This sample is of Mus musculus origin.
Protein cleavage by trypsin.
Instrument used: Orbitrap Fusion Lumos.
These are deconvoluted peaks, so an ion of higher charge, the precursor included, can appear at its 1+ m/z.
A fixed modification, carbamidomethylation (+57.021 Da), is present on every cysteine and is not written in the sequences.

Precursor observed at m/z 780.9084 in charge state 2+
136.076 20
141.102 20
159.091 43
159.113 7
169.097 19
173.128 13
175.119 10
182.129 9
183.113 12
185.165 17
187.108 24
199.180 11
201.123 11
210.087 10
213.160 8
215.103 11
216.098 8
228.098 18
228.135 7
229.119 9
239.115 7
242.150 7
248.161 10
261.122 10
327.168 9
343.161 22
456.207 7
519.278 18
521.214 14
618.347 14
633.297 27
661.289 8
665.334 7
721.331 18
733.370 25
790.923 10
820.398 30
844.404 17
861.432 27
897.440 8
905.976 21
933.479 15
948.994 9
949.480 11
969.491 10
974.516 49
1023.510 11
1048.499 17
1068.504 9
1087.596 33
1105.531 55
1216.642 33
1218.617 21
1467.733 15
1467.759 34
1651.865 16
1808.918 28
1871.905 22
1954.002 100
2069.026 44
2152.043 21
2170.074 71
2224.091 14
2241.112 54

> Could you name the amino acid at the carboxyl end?
K = lysine.

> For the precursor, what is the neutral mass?
A neutral mass of 1559.802 Da follows from (m/z − 1.00728) × 2.

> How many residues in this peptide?
A total of 15 residues.

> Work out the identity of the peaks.
248.161 y2 +TK
519.278 y5 +GDV
618.347 y6 +V
733.370 y7 +D
861.432 y8 +Q
974.516 y9 +L
1087.596 y10 +L
1216.642 y11 +E
844.404 y8-NH3
228.098 b3-H2O
327.168 b4-H2O
456.207 b5-H2O
343.161 int QDV

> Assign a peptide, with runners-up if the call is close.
{"GSTVELLQDVGDVTK": "99%"}

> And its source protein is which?
Tripartite motif-containing protein 6 (Trim6, Q8BGE7), residues 243 to 257.